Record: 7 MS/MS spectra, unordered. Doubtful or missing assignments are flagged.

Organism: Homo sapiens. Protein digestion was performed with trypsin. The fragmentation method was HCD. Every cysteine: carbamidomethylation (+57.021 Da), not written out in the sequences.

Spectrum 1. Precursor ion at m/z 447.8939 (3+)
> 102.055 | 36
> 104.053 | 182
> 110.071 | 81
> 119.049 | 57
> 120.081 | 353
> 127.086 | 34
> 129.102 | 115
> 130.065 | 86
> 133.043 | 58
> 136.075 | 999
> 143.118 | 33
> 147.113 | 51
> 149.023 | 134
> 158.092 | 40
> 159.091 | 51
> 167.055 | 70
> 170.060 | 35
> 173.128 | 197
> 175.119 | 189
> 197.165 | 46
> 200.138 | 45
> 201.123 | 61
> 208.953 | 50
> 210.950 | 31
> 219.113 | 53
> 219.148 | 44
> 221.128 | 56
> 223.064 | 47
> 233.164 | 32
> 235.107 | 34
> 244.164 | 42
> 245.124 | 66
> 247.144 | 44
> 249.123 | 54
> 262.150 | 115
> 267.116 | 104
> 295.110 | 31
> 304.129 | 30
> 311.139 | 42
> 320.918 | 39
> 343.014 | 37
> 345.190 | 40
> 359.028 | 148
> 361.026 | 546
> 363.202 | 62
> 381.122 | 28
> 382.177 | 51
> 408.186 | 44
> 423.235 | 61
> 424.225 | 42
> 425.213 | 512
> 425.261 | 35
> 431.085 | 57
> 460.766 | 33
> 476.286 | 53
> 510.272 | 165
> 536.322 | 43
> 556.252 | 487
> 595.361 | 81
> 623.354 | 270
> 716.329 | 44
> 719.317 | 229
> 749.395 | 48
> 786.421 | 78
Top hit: KAYFLYMYSR
Reliability: high, 99%
Modifications: none | Molecular formula: C65H92N14O15S | Observed mass: 1340.660 Da
What each peak is:
> 102.055 | 36 <unassigned>
> 104.053 | 182 <imm M>
> 110.071 | 81 <unassigned>
> 119.049 | 57 <unassigned>
> 120.081 | 353 <imm F>
> 127.086 | 34 <unassigned>
> 129.102 | 115 <unassigned>
> 130.065 | 86 <unassigned>
> 133.043 | 58 <unassigned>
> 136.075 | 999 <imm Y>
> 143.118 | 33 <unassigned>
> 147.113 | 51 <unassigned>
> 149.023 | 134 <unassigned>
> 158.092 | 40 <y1-NH3>
> 159.091 | 51 <unassigned>
> 167.055 | 70 <unassigned>
> 170.060 | 35 <unassigned>
> 173.128 | 197 <unassigned>
> 175.119 | 189 <y1>
> 197.165 | 46 <unassigned>
> 200.138 | 45 <b2>
> 201.123 | 61 <unassigned>
> 208.953 | 50 <unassigned>
> 210.950 | 31 <unassigned>
> 219.113 | 53 <unassigned>
> 219.148 | 44 <unassigned>
> 221.128 | 56 <unassigned>
> 223.064 | 47 <unassigned>
> 233.164 | 32 <unassigned>
> 235.107 | 34 <internal AY>
> 244.164 | 42 <unassigned>
> 245.124 | 66 <y2-NH3>
> 247.144 | 44 <unassigned>
> 249.123 | 54 <unassigned>
> 262.150 | 115 <y2>
> 267.116 | 104 <internal YM-CO>
> 295.110 | 31 <internal YM>
> 304.129 | 30 <unassigned>
> 311.139 | 42 <internal YF>
> 320.918 | 39 <unassigned>
> 343.014 | 37 <unassigned>
> 345.190 | 40 <b3-H2O>
> 359.028 | 148 <unassigned>
> 361.026 | 546 <unassigned>
> 363.202 | 62 <b3>
> 381.122 | 28 <unassigned>
> 382.177 | 51 <internal AYF>
> 408.186 | 44 <y3-NH3>
> 423.235 | 61 <unassigned>
> 424.225 | 42 <internal YFL>
> 425.213 | 512 <y3>
> 425.261 | 35 <unassigned>
> 431.085 | 57 <unassigned>
> 460.766 | 33 <unassigned>
> 476.286 | 53 <unassigned>
> 510.272 | 165 <b4>
> 536.322 | 43 <unassigned>
> 556.252 | 487 <y4>
> 595.361 | 81 <a5>
> 623.354 | 270 <b5>
> 716.329 | 44 <unassigned>
> 719.317 | 229 <y5>
> 749.395 | 48 <unassigned>
> 786.421 | 78 <b6>

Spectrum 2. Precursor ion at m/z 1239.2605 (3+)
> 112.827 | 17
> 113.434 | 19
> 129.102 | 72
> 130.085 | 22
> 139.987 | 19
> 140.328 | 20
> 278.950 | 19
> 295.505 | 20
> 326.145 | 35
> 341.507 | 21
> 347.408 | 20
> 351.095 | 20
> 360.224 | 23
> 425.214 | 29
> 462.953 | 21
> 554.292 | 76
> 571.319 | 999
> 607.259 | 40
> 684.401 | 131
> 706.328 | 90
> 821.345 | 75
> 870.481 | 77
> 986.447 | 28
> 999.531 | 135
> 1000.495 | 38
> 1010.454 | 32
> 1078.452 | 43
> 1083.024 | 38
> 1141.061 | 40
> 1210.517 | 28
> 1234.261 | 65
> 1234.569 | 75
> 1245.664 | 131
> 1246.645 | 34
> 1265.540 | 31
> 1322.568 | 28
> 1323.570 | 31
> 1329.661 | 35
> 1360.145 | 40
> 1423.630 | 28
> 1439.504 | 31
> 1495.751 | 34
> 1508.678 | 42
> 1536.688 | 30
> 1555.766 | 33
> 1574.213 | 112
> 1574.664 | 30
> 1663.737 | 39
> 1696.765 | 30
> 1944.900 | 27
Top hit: GPM(+15.99)SMKEVDEQMLAIQSKNSSYFVEWIPNNVK
Reliability: very low, 20%
Lower-ranked matches: GPMSMKEVDEQM(+15.99)LAIQSKNSSYFVEWIPNNVK [very low, 20%]; GPMSM(+15.99)KEVDEQMLAIQSKNSSYFVEWIPNNVK [very low, 20%]
Too few site-determining ions to place the modification firmly.
Observed mass: 3714.760 Da
What each peak is, taking the likeliest candidate:
> 112.827 | 17 <unassigned>
> 113.434 | 19 <unassigned>
> 129.102 | 72 <y1-H2O>
> 130.085 | 22 <y1-NH3>
> 139.987 | 19 <unassigned>
> 140.328 | 20 <unassigned>
> 278.950 | 19 <unassigned>
> 295.505 | 20 <unassigned>
> 326.145 | 35 <internal PNN>
> 341.507 | 21 <unassigned>
> 347.408 | 20 <unassigned>
> 351.095 | 20 <unassigned>
> 360.224 | 23 <y3>
> 425.214 | 29 <internal PNNV>
> 462.953 | 21 <unassigned>
> 554.292 | 76 <y5-NH3>
> 571.319 | 999 <y5>
> 607.259 | 40 <unassigned>
> 684.401 | 131 <y6>
> 706.328 | 90 <unassigned>
> 821.345 | 75 <unassigned>
> 870.481 | 77 <y7>
> 986.447 | 28 <unassigned>
> 999.531 | 135 <y8>
> 1000.495 | 38 <unassigned>
> 1010.454 | 32 <unassigned>
> 1078.452 | 43 <unassigned>
> 1083.024 | 38 <unassigned>
> 1141.061 | 40 <unassigned>
> 1210.517 | 28 <unassigned>
> 1234.261 | 65 <unassigned>
> 1234.569 | 75 <unassigned>
> 1245.664 | 131 <y10>
> 1246.645 | 34 <unassigned>
> 1265.540 | 31 <unassigned>
> 1322.568 | 28 <unassigned>
> 1323.570 | 31 <unassigned>
> 1329.661 | 35 <unassigned>
> 1360.145 | 40 <unassigned>
> 1423.630 | 28 <b25++>
> 1439.504 | 31 <unassigned>
> 1495.751 | 34 <y12>
> 1508.678 | 42 <unassigned>
> 1536.688 | 30 <unassigned>
> 1555.766 | 33 <unassigned>
> 1574.213 | 112 <unassigned>
> 1574.664 | 30 <unassigned>
> 1663.737 | 39 <unassigned>
> 1696.765 | 30 <unassigned>
> 1944.900 | 27 <unassigned>

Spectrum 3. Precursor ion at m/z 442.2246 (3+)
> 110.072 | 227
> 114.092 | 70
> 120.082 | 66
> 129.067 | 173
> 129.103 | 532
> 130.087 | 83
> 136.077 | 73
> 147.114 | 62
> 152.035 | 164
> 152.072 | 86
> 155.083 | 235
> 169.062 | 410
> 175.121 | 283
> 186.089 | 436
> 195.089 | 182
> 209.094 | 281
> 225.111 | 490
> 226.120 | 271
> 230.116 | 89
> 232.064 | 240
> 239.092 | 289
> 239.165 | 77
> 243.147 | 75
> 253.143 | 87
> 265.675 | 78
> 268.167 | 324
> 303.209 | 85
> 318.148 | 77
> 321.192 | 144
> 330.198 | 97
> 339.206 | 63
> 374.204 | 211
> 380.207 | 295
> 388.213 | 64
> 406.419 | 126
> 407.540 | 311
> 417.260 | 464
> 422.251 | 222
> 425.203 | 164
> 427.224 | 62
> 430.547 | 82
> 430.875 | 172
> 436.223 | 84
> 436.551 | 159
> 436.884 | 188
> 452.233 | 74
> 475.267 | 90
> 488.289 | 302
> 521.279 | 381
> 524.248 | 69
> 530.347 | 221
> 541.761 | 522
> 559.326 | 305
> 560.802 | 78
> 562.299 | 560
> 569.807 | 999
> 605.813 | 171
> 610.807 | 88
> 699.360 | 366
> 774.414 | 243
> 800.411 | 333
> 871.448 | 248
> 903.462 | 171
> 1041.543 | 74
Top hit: GQPGLATHSSVNR as its M+1 isotope
Reliability: fairly high, 85%
Lower-ranked matches: GQ(+0.98)PGLATHSSVNR [very low, 5%]
The extra dalton could be deamidation or an isotope peak.
Modifications: none | Molecular formula: C54H90N20O19 | Observed mass: 1323.652 Da (M+1 peak)
What each peak is, taking the likeliest candidate:
> 110.072 | 227 <imm H>
> 114.092 | 70 <unassigned>
> 120.082 | 66 <unassigned>
> 129.067 | 173 <unassigned>
> 129.103 | 532 <unassigned>
> 130.087 | 83 <unassigned>
> 136.077 | 73 <unassigned>
> 147.114 | 62 <unassigned>
> 152.035 | 164 <unassigned>
> 152.072 | 86 <unassigned>
> 155.083 | 235 <unassigned>
> 169.062 | 410 <b2-NH3>
> 175.121 | 283 <y1>
> 186.089 | 436 <b2>
> 195.089 | 182 <unassigned>
> 209.094 | 281 <unassigned>
> 225.111 | 490 <unassigned>
> 226.120 | 271 <unassigned>
> 230.116 | 89 <unassigned>
> 232.064 | 240 <unassigned>
> 239.092 | 289 <unassigned>
> 239.165 | 77 <unassigned>
> 243.147 | 75 <unassigned>
> 253.143 | 87 <unassigned>
> 265.675 | 78 <unassigned>
> 268.167 | 324 <internal PGL>
> 303.209 | 85 <unassigned>
> 318.148 | 77 <unassigned>
> 321.192 | 144 <unassigned>
> 330.198 | 97 <unassigned>
> 339.206 | 63 <internal PGLA>
> 374.204 | 211 <unassigned>
> 380.207 | 295 <y11+++>
> 388.213 | 64 <unassigned>
> 406.419 | 126 <unassigned>
> 407.540 | 311 <unassigned>
> 417.260 | 464 <unassigned>
> 422.251 | 222 <unassigned>
> 425.203 | 164 <unassigned>
> 427.224 | 62 <y8-H2O++>
> 430.547 | 82 <unassigned>
> 430.875 | 172 <unassigned>
> 436.223 | 84 <y8++>
> 436.551 | 159 <unassigned>
> 436.884 | 188 <unassigned>
> 452.233 | 74 <unassigned>
> 475.267 | 90 <y4>
> 488.289 | 302 <unassigned>
> 521.279 | 381 <y10++>
> 524.248 | 69 <unassigned>
> 530.347 | 221 <unassigned>
> 541.761 | 522 <unassigned>
> 559.326 | 305 <unassigned>
> 560.802 | 78 <y11-H2O++>
> 562.299 | 560 <y5>
> 569.807 | 999 <y11++>
> 605.813 | 171 <unassigned>
> 610.807 | 88 <unassigned>
> 699.360 | 366 <y6>
> 774.414 | 243 <unassigned>
> 800.411 | 333 <y7>
> 871.448 | 248 <y8>
> 903.462 | 171 <unassigned>
> 1041.543 | 74 <y10>

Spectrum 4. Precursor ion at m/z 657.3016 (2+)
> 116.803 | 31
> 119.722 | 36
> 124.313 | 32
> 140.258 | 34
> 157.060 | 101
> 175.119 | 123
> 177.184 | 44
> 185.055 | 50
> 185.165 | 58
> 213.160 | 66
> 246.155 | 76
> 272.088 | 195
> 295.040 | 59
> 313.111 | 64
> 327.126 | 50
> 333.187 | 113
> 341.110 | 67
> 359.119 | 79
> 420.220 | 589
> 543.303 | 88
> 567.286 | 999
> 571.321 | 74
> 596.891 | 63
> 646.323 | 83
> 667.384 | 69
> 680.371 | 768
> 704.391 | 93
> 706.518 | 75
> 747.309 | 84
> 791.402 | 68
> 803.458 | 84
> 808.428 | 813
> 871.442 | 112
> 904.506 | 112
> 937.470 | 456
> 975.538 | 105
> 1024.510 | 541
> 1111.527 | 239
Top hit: N(+0.98)SSSEQLFSSAR
Reliability: high, 99%
Modifications: deamidation on N1 | Molecular formula: C53H84N16O23 | Observed mass: 1312.589 Da
What each peak is:
> 116.803 | 31 <unassigned>
> 119.722 | 36 <unassigned>
> 124.313 | 32 <unassigned>
> 140.258 | 34 <unassigned>
> 157.060 | 101 <unassigned>
> 175.119 | 123 <y1>
> 177.184 | 44 <unassigned>
> 185.055 | 50 <b2-H2O>
> 185.165 | 58 <unassigned>
> 213.160 | 66 <unassigned>
> 246.155 | 76 <y2>
> 272.088 | 195 <b3-H2O>
> 295.040 | 59 <unassigned>
> 313.111 | 64 <unassigned>
> 327.126 | 50 <unassigned>
> 333.187 | 113 <y3>
> 341.110 | 67 <unassigned>
> 359.119 | 79 <b4-H2O>
> 420.220 | 589 <y4>
> 543.303 | 88 <unassigned>
> 567.286 | 999 <y5>
> 571.321 | 74 <unassigned>
> 596.891 | 63 <unassigned>
> 646.323 | 83 <unassigned>
> 667.384 | 69 <unassigned>
> 680.371 | 768 <y6>
> 704.391 | 93 <unassigned>
> 706.518 | 75 <unassigned>
> 747.309 | 84 <b7>
> 791.402 | 68 <y7-NH3>
> 803.458 | 84 <unassigned>
> 808.428 | 813 <y7>
> 871.442 | 112 <unassigned>
> 904.506 | 112 <unassigned>
> 937.470 | 456 <y8>
> 975.538 | 105 <unassigned>
> 1024.510 | 541 <y9>
> 1111.527 | 239 <y10>

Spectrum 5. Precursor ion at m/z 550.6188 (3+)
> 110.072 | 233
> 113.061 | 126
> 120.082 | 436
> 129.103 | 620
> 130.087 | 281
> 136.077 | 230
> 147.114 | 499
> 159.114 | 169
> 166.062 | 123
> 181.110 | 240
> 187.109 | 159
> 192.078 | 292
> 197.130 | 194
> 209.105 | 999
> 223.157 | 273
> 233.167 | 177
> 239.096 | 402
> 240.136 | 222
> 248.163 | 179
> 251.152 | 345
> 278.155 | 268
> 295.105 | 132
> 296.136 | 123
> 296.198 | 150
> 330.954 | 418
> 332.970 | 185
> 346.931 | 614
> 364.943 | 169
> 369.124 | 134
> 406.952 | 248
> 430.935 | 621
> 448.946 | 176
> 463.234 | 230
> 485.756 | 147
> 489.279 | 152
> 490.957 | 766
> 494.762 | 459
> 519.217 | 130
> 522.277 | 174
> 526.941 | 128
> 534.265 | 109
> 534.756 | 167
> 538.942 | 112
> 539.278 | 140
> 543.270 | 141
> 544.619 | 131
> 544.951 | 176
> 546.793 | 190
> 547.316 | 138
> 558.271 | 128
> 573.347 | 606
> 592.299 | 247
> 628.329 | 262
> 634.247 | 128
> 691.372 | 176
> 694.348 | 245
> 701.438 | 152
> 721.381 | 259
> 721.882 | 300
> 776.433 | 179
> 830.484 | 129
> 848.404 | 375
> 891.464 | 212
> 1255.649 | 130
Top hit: AHSVYN(+0.98)FEKPVVMK
Reliability: high, 99%
Modifications: deamidation on N6 | Molecular formula: C76H116N18O21S | Observed mass: 1648.835 Da
What each peak is:
> 110.072 | 233 <imm H>
> 113.061 | 126 <unassigned>
> 120.082 | 436 <imm F>
> 129.103 | 620 <y1-H2O>
> 130.087 | 281 <y1-NH3>
> 136.077 | 230 <imm Y>
> 147.114 | 499 <y1>
> 159.114 | 169 <unassigned>
> 166.062 | 123 <unassigned>
> 181.110 | 240 <a2>
> 187.109 | 159 <unassigned>
> 192.078 | 292 <unassigned>
> 197.130 | 194 <unassigned>
> 209.105 | 999 <b2>
> 223.157 | 273 <unassigned>
> 233.167 | 177 <unassigned>
> 239.096 | 402 <unassigned>
> 240.136 | 222 <unassigned>
> 248.163 | 179 <unassigned>
> 251.152 | 345 <unassigned>
> 278.155 | 268 <y2>
> 295.105 | 132 <unassigned>
> 296.136 | 123 <b3>
> 296.198 | 150 <internal PVV>
> 330.954 | 418 <unassigned>
> 332.970 | 185 <unassigned>
> 346.931 | 614 <unassigned>
> 364.943 | 169 <unassigned>
> 369.124 | 134 <unassigned>
> 406.952 | 248 <unassigned>
> 430.935 | 621 <unassigned>
> 448.946 | 176 <unassigned>
> 463.234 | 230 <unassigned>
> 485.756 | 147 <unassigned>
> 489.279 | 152 <y8++>
> 490.957 | 766 <unassigned>
> 494.762 | 459 <unassigned>
> 519.217 | 130 <unassigned>
> 522.277 | 174 <unassigned>
> 526.941 | 128 <y13+++>
> 534.265 | 109 <unassigned>
> 534.756 | 167 <unassigned>
> 538.942 | 112 <unassigned>
> 539.278 | 140 <unassigned>
> 543.270 | 141 <unassigned>
> 544.619 | 131 <parent-H2O+++>
> 544.951 | 176 <parent-NH3+++>
> 546.793 | 190 <y9++>
> 547.316 | 138 <unassigned>
> 558.271 | 128 <b5>
> 573.347 | 606 <y5>
> 592.299 | 247 <unassigned>
> 628.329 | 262 <y10++>
> 634.247 | 128 <unassigned>
> 691.372 | 176 <unassigned>
> 694.348 | 245 <unassigned>
> 701.438 | 152 <y6>
> 721.381 | 259 <y12++>
> 721.882 | 300 <y12++ 13C>
> 776.433 | 179 <unassigned>
> 830.484 | 129 <y7>
> 848.404 | 375 <unassigned>
> 891.464 | 212 <unassigned>
> 1255.649 | 130 <y10>

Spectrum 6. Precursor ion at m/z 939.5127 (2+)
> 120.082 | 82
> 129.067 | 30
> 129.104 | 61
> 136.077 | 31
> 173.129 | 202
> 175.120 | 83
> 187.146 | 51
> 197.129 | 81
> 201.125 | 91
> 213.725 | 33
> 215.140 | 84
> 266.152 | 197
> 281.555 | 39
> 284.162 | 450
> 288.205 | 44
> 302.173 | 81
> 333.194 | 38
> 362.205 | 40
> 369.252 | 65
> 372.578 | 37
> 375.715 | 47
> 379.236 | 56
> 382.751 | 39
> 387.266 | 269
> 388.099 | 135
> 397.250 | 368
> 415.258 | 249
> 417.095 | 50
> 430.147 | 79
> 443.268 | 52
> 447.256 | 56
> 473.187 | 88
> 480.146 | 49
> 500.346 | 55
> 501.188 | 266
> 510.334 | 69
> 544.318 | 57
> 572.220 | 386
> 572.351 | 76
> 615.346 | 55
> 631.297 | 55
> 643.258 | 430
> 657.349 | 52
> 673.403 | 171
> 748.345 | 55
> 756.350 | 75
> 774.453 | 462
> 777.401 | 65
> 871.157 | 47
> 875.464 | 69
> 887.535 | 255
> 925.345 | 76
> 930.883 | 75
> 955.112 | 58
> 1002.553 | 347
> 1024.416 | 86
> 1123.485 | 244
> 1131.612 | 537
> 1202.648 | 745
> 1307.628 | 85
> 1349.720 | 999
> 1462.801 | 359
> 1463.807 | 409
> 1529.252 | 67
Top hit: LTSIIFAEDITTGQVLR as its M+1 isotope
Reliability: fairly high, 90%
Modifications: none | Molecular formula: C84H141N21O27 | Observed mass: 1877.011 Da (M+1 peak)
What each peak is:
> 120.082 | 82 <imm F>
> 129.067 | 30 <unassigned>
> 129.104 | 61 <unassigned>
> 136.077 | 31 <unassigned>
> 173.129 | 202 <internal SI-CO>
> 175.120 | 83 <y1>
> 187.146 | 51 <a2>
> 197.129 | 81 <b2-H2O>
> 201.125 | 91 <internal SI>
> 213.725 | 33 <unassigned>
> 215.140 | 84 <b2>
> 266.152 | 197 <unassigned>
> 281.555 | 39 <unassigned>
> 284.162 | 450 <b3-H2O>
> 288.205 | 44 <y2>
> 302.173 | 81 <b3>
> 333.194 | 38 <unassigned>
> 362.205 | 40 <unassigned>
> 369.252 | 65 <unassigned>
> 372.578 | 37 <unassigned>
> 375.715 | 47 <unassigned>
> 379.236 | 56 <unassigned>
> 382.751 | 39 <unassigned>
> 387.266 | 269 <a4>
> 388.099 | 135 <unassigned>
> 397.250 | 368 <b4-H2O>
> 415.258 | 249 <b4>
> 417.095 | 50 <unassigned>
> 430.147 | 79 <unassigned>
> 443.268 | 52 <unassigned>
> 447.256 | 56 <unassigned>
> 473.187 | 88 <unassigned>
> 480.146 | 49 <unassigned>
> 500.346 | 55 <unassigned>
> 501.188 | 266 <unassigned>
> 510.334 | 69 <b5-H2O>
> 544.318 | 57 <unassigned>
> 572.220 | 386 <unassigned>
> 572.351 | 76 <y5>
> 615.346 | 55 <unassigned>
> 631.297 | 55 <unassigned>
> 643.258 | 430 <unassigned>
> 657.349 | 52 <unassigned>
> 673.403 | 171 <y6>
> 748.345 | 55 <unassigned>
> 756.350 | 75 <unassigned>
> 774.453 | 462 <y7>
> 777.401 | 65 <unassigned>
> 871.157 | 47 <unassigned>
> 875.464 | 69 <unassigned>
> 887.535 | 255 <y8>
> 925.345 | 76 <unassigned>
> 930.883 | 75 <unassigned>
> 955.112 | 58 <unassigned>
> 1002.553 | 347 <y9>
> 1024.416 | 86 <unassigned>
> 1123.485 | 244 <unassigned>
> 1131.612 | 537 <y10>
> 1202.648 | 745 <y11>
> 1307.628 | 85 <unassigned>
> 1349.720 | 999 <y12>
> 1462.801 | 359 <y13>
> 1463.807 | 409 <y13 13C>
> 1529.252 | 67 <unassigned>

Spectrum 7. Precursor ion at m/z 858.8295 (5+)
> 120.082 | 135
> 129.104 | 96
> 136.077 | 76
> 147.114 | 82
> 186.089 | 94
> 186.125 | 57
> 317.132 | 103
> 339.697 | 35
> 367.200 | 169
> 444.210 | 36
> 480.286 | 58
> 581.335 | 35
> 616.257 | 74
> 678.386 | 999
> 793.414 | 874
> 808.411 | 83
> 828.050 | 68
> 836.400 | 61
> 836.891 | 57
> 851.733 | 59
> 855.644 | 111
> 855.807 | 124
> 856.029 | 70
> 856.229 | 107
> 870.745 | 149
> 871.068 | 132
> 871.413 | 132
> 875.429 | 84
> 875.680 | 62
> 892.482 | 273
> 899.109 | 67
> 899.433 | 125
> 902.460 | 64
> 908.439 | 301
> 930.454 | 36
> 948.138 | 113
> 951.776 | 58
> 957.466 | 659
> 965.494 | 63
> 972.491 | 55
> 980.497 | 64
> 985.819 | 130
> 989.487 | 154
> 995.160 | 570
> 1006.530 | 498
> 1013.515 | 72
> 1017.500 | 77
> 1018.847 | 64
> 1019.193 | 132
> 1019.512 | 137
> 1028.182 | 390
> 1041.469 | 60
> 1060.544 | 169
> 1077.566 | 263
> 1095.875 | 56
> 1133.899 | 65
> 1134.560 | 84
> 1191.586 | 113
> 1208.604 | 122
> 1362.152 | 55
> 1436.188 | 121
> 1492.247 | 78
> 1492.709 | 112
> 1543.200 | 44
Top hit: ADKEGDYYVLNGSKMWISSAEHAGLFLVMANVDPTIGYK
Reliability: high, 99%
Modifications: none | Molecular formula: C194H293N47O59S2 | Observed mass: 4289.111 Da
What each peak is:
> 120.082 | 135 <imm F>
> 129.104 | 96 <y1-H2O>
> 136.077 | 76 <imm Y>
> 147.114 | 82 <y1>
> 186.089 | 94 <internal AN>
> 186.125 | 57 <unassigned>
> 317.132 | 103 <internal MAN>
> 339.697 | 35 <y6++>
> 367.200 | 169 <y3>
> 444.210 | 36 <b4>
> 480.286 | 58 <y4>
> 581.335 | 35 <y5>
> 616.257 | 74 <b6>
> 678.386 | 999 <y6>
> 793.414 | 874 <y7>
> 808.411 | 83 <unassigned>
> 828.050 | 68 <b22+++>
> 836.400 | 61 <b15++>
> 836.891 | 57 <unassigned>
> 851.733 | 59 <b23+++>
> 855.644 | 111 <unassigned>
> 855.807 | 124 <unassigned>
> 856.029 | 70 <unassigned>
> 856.229 | 107 <unassigned>
> 870.745 | 149 <b24+++>
> 871.068 | 132 <unassigned>
> 871.413 | 132 <unassigned>
> 875.429 | 84 <unassigned>
> 875.680 | 62 <unassigned>
> 892.482 | 273 <y8>
> 899.109 | 67 <unassigned>
> 899.433 | 125 <unassigned>
> 902.460 | 64 <unassigned>
> 908.439 | 301 <b25+++>
> 930.454 | 36 <unassigned>
> 948.138 | 113 <unassigned>
> 951.776 | 58 <unassigned>
> 957.466 | 659 <b26+++>
> 965.494 | 63 <unassigned>
> 972.491 | 55 <unassigned>
> 980.497 | 64 <unassigned>
> 985.819 | 130 <unassigned>
> 989.487 | 154 <y9-NH3>
> 995.160 | 570 <b27+++>
> 1006.530 | 498 <y9>
> 1013.515 | 72 <unassigned>
> 1017.500 | 77 <unassigned>
> 1018.847 | 64 <unassigned>
> 1019.193 | 132 <unassigned>
> 1019.512 | 137 <unassigned>
> 1028.182 | 390 <b28+++>
> 1041.469 | 60 <b9>
> 1060.544 | 169 <y10-NH3>
> 1077.566 | 263 <y10>
> 1095.875 | 56 <unassigned>
> 1133.899 | 65 <unassigned>
> 1134.560 | 84 <unassigned>
> 1191.586 | 113 <y11-NH3>
> 1208.604 | 122 <y11>
> 1362.152 | 55 <b25++>
> 1436.188 | 121 <unassigned>
> 1492.247 | 78 <b27++>
> 1492.709 | 112 <unassigned>
> 1543.200 | 44 <unassigned>